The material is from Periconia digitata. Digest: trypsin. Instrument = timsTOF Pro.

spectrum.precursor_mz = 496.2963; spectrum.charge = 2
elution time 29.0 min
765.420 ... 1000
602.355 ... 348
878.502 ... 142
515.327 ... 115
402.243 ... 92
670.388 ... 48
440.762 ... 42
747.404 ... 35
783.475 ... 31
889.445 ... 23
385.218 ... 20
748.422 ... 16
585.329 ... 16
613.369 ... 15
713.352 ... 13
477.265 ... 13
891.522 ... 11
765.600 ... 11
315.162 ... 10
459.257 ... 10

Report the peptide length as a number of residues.
9 residues long.

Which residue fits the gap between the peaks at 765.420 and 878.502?
Difference 113.082, in line with leucine or isoleucine (L/I) (residue mass 113.084).

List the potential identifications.
LLYSIGGIR
Match confidence: 99%

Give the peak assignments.
315.162 (SIGG internal), 385.218 (y4-NH3), 402.243 (y4), 459.257 (b4-H2O), 477.265 (b4), 515.327 (y5), 585.329 (y6-NH3), 602.355 (y6), 747.404 (y7-H2O), 765.420 (y7), 878.502 (y8)

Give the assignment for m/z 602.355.
Peak m/z 602.355 -> y6: the last 6 residues (SIGGIR), charge 1+.